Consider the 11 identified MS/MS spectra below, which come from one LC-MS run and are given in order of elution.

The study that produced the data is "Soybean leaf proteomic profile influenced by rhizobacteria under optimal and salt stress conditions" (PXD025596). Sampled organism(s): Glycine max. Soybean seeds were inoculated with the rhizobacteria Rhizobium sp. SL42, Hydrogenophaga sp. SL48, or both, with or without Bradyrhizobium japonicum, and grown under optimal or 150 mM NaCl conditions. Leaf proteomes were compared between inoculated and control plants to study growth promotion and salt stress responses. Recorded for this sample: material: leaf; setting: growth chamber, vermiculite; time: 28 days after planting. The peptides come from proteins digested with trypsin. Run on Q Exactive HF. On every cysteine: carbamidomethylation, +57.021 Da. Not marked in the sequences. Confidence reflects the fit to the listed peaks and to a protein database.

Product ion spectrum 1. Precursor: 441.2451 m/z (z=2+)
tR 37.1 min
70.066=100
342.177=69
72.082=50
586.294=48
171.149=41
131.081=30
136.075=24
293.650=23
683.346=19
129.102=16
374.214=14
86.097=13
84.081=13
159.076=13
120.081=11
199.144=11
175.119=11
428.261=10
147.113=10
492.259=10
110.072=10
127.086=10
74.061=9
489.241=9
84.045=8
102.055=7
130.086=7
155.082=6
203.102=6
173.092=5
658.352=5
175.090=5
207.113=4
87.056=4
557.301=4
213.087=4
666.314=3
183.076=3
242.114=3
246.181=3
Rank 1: VVPPDQAR
Certainty: near certain, 99%
Calculated monoisotopic mass: 880.4767 Da
Bond coverage: 5 of 7
Order not shown by the fragments: Q6-A7
Peak labels: [(70.066, "Imm-P"), (72.082, "Imm-V"), (84.045, "Imm-Q-NH3"), (171.149, "a2"), (175.119, "y1"), (199.144, "b2"), (213.087, "internal PD"), (293.650, "y5^2"), (342.177, "y6^2"), (374.214, "y3"), (489.241, "y4"), (586.294, "y5"), (666.314, "y6-NH3"), (683.346, "y6")]

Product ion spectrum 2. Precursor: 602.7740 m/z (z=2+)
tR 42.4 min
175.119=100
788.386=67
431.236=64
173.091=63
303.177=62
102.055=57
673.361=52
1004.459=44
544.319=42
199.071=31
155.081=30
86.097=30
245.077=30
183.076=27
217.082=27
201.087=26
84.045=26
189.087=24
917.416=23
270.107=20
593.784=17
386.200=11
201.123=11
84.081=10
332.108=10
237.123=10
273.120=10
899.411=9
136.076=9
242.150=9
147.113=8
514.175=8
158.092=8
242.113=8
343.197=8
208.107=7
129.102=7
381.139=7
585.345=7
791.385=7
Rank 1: EASEDEIQGAR
Certainty: near certain, 99%
Calculated monoisotopic mass: 1203.5368 Da
Bond coverage: 7 of 10
Order not shown by the fragments: E1-A2, S3-E4, G9-A10
Peak labels: [(84.045, "Imm-E-H2O"), (86.097, "Imm-L/I"), (102.055, "a1"), (158.092, "y1-NH3"), (173.091, "a2"), (175.119, "y1"), (183.076, "b2-H2O"), (189.087, "internal SE-CO"), (199.071, "internal SE-H2O"), (201.087, "b2"), (217.082, "internal SE"), (242.150, "internal IQ"), (245.077, "internal ED"), (270.107, "b3-H2O"), (303.177, "y3"), (332.108, "internal SED"), (431.236, "y4"), (514.175, "b5-H2O"), (544.319, "y5"), (673.361, "y6"), (788.386, "y7"), (899.411, "y8-H2O"), (1004.459, "y9")]

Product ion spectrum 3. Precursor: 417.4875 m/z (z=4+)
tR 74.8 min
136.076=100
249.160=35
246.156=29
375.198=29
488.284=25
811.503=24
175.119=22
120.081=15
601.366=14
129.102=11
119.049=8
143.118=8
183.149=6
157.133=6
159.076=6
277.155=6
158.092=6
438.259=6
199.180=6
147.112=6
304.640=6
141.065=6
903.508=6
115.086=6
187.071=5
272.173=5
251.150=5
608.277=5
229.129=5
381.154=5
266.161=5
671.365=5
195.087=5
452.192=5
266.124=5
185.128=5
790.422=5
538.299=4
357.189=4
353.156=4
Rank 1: YLADAGHKPILLEAR
Certainty: near certain, 99%
Calculated monoisotopic mass: 1665.9202 Da
Bond coverage: 7 of 14
Order not shown by the fragments: Y1-L2, A3-K8, P9-I10
Peak labels: [(136.076, "Imm-Y"), (157.133, "internal LA-CO"), (158.092, "y1-NH3"), (159.076, "internal AD-CO"), (175.119, "y1"), (185.128, "internal LA"), (187.071, "internal AD"), (195.087, "internal GH"), (229.129, "y2-NH3"), (246.156, "y2"), (249.160, "a2"), (266.124, "internal AGH"), (266.161, "internal HK"), (277.155, "b2"), (357.189, "y3-H2O"), (375.198, "y3"), (381.154, "internal DAGH"), (488.284, "y4"), (601.366, "y5"), (811.503, "y7")]

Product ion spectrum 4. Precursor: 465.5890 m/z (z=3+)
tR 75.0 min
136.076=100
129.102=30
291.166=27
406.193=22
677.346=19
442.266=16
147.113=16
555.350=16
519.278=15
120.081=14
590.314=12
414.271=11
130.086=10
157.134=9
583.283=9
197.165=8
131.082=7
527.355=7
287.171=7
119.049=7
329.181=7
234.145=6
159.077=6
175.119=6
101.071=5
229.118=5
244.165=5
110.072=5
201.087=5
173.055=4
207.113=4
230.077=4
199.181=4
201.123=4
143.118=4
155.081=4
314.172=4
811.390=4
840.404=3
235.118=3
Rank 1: KAEILYSAIDGSK
Certainty: near certain, 99%
Calculated monoisotopic mass: 1393.7453 Da
Bond coverage: 10 of 12
Order not shown by the fragments: K1-E3
Peak labels: [(129.102, "y1-H2O"), (130.086, "y1-NH3"), (131.082, "internal SA-CO"), (136.076, "Imm-Y"), (147.113, "y1"), (159.077, "internal SA"), (173.055, "internal DG"), (201.087, "internal AE"), (201.123, "internal ID-CO"), (229.118, "internal ID"), (234.145, "y2"), (291.166, "y3"), (314.172, "internal AEI"), (329.181, "b3"), (406.193, "y4"), (414.271, "a4"), (442.266, "b4"), (519.278, "y5"), (527.355, "a5"), (555.350, "b5"), (590.314, "y6"), (677.346, "y7"), (840.404, "y8")]

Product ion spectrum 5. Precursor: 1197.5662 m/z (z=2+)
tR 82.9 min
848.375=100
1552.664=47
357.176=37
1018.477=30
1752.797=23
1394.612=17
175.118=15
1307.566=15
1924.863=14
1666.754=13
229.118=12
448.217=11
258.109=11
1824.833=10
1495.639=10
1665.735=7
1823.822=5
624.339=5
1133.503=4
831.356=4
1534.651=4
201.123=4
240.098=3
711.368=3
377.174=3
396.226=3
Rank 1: VEQITASLGTSSSDGIPSSEASDR
Certainty: near certain, 99%
Calculated monoisotopic mass: 2393.1194 Da
Bond coverage: 16 of 23
Order not shown by the fragments: V1-E2, G15-I16, P17-E20, S22-D23
Peak labels: [(175.118, "y1"), (201.123, "a2"), (229.118, "b2"), (240.098, "internal EQ-H2O"), (258.109, "internal EQ"), (357.176, "b3"), (377.174, "y3"), (448.217, "y4"), (624.339, "b6-H2O"), (711.368, "b7-H2O"), (831.356, "y8-NH3"), (848.375, "y8"), (1018.477, "y10"), (1133.503, "y11"), (1307.566, "y13"), (1394.612, "y14"), (1495.639, "y15"), (1534.651, "y16-H2O"), (1552.664, "y16"), (1665.735, "y17"), (1752.797, "y18"), (1823.822, "y19"), (1824.833, "y19 isotope"), (1924.863, "y20")]

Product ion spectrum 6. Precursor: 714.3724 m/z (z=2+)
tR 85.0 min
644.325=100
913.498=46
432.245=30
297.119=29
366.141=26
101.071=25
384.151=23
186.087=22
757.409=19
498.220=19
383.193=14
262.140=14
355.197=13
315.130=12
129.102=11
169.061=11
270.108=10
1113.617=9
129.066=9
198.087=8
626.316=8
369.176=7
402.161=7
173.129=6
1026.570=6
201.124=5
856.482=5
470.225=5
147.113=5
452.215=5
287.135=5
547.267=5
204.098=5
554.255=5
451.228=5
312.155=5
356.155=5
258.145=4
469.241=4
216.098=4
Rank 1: EGQSIGVIPDGIDK
Certainty: near certain, 99%
Calculated monoisotopic mass: 1426.7304 Da
Bond coverage: 10 of 13
Order not shown by the fragments: E1-Q3, G11-I12
Peak labels: [(101.071, "Imm-Q"), (129.102, "y1-H2O"), (147.113, "y1"), (169.061, "b2-H2O"), (173.129, "internal SI-CO"), (186.087, "internal GQ"), (198.087, "internal QS-H2O"), (201.124, "internal SI"), (216.098, "internal QS"), (258.145, "internal SIG"), (262.140, "y2"), (270.108, "internal PDG"), (287.135, "a3"), (297.119, "b3-H2O"), (315.130, "b3"), (383.193, "internal IPDG"), (384.151, "b4-H2O"), (402.161, "b4"), (432.245, "y4"), (498.220, "b5-NH3"), (547.267, "y5"), (554.255, "b6-H2O"), (626.316, "y6-H2O"), (644.325, "y6"), (757.409, "y7"), (856.482, "y8"), (913.498, "y9"), (1113.617, "y11")]

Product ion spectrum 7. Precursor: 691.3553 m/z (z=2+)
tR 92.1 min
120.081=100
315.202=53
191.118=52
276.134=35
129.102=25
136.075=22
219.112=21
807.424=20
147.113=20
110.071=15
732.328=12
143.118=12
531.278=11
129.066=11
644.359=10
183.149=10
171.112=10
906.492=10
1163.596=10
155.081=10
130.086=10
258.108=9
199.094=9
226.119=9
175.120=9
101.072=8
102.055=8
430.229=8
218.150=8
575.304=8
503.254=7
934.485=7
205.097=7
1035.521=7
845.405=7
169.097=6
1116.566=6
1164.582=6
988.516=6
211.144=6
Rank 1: AFGAEVYLTDPAK
Certainty: near certain, 99%
Calculated monoisotopic mass: 1380.6925 Da
Bond coverage: 10 of 12
Order not shown by the fragments: A1-F2, A4-E5
Peak labels: [(101.072, "internal GA-CO"), (102.055, "Imm-E"), (120.081, "Imm-F"), (129.066, "internal GA"), (129.102, "y1-H2O"), (130.086, "y1-NH3"), (136.075, "Imm-Y"), (147.113, "y1"), (169.097, "internal PA"), (191.118, "a2"), (205.097, "internal FG"), (218.150, "y2"), (219.112, "b2"), (258.108, "internal GAE"), (276.134, "b3"), (315.202, "y3"), (430.229, "y4"), (531.278, "y5"), (644.359, "y6"), (807.424, "y7"), (906.492, "y8"), (1163.596, "y11")]

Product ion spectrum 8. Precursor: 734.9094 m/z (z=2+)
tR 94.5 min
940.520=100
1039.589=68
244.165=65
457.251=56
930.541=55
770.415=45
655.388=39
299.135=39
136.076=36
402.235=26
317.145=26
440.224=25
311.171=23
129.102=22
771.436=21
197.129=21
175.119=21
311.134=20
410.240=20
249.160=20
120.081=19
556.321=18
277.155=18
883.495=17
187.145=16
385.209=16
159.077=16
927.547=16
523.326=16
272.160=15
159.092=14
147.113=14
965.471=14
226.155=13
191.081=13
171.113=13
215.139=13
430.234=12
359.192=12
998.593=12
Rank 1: ASTGIVGLDVVPNAR
Certainty: near certain, 99%
Calculated monoisotopic mass: 1467.8045 Da
Bond coverage: 10 of 14
Order not shown by the fragments: A1-S2, T3-G4, P12-A14
Peak labels: [(159.077, "b2"), (171.113, "internal GI"), (175.119, "y1"), (197.129, "internal VP"), (272.160, "internal TGI"), (299.135, "b4-H2O"), (311.171, "internal VPN"), (317.145, "b4"), (359.192, "internal STGI"), (385.209, "internal VGLD"), (402.235, "a5"), (410.240, "internal VVPN"), (430.234, "b5"), (440.224, "y4-NH3"), (457.251, "y4"), (556.321, "y5"), (655.388, "y6"), (770.415, "y7"), (883.495, "y8"), (940.520, "y9"), (1039.589, "y10")]

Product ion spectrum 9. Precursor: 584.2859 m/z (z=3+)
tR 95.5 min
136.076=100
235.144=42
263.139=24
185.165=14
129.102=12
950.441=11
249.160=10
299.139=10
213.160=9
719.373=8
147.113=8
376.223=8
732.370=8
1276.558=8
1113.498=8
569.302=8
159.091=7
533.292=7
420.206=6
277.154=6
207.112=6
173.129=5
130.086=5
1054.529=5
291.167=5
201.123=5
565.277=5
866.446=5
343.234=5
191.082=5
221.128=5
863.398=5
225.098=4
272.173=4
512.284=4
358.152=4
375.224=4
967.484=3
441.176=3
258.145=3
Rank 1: VYIVYYSMYGHVEK
Certainty: near certain, 99%
Calculated monoisotopic mass: 1749.8436 Da
Bond coverage: 11 of 13
Order not shown by the fragments: V1-Y2, V12-E13
Peak labels: [(129.102, "y1-H2O"), (130.086, "y1-NH3"), (136.076, "Imm-Y"), (147.113, "y1"), (185.165, "internal IV-CO"), (213.160, "internal IV"), (235.144, "a2"), (249.160, "internal YI-CO"), (258.145, "y2-H2O"), (263.139, "b2"), (277.154, "internal YI"), (358.152, "internal YGH"), (375.224, "y3"), (376.223, "b3"), (512.284, "y4"), (569.302, "y5"), (732.370, "y6"), (863.398, "y7"), (950.441, "y8"), (1113.498, "y9"), (1276.558, "y10")]

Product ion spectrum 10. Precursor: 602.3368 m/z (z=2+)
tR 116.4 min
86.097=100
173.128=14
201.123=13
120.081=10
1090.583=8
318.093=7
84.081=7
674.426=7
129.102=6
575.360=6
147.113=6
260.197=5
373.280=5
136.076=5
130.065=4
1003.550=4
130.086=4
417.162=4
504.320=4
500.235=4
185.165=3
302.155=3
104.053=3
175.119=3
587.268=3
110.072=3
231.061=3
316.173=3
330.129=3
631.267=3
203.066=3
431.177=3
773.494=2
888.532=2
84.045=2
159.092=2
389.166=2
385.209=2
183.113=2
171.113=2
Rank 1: ISDDVVAMLLK
Certainty: near certain, 99%
Calculated monoisotopic mass: 1202.6581 Da
Bond coverage: 9 of 10
Order not shown by the fragments: none
Peak labels: [(84.081, "Imm-K-NH3"), (86.097, "Imm-L/I"), (104.053, "Imm-M"), (129.102, "y1-H2O"), (130.086, "y1-NH3"), (147.113, "y1"), (171.113, "internal VA"), (173.128, "a2"), (183.113, "b2-H2O"), (201.123, "b2"), (203.066, "internal SD"), (231.061, "internal DD"), (260.197, "y2"), (302.155, "internal VAM"), (318.093, "internal SDD"), (330.129, "internal DDV"), (373.280, "y3"), (385.209, "internal DVVA"), (417.162, "internal SDDV"), (431.177, "b4"), (504.320, "y4"), (575.360, "y5"), (674.426, "y6"), (773.494, "y7"), (1003.550, "y9"), (1090.583, "y10")]

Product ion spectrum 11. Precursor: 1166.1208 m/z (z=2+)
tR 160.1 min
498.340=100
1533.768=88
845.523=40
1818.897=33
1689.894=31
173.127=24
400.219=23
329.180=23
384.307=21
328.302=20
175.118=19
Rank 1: SIQALEGVAMELEDSLFPLLR
Certainty: very likely, 90%
Calculated monoisotopic mass: 2330.2192 Da
Bond coverage: 8 of 20
Order not shown by the fragments: S1-Q3, G7-V8, A9-D14, S15-F17, P18-L20
Peak labels: [(173.127, "a2"), (175.118, "y1"), (329.180, "b3"), (400.219, "b4"), (498.340, "y4"), (845.523, "y7"), (1533.768, "y13"), (1689.894, "y15"), (1818.897, "y16")]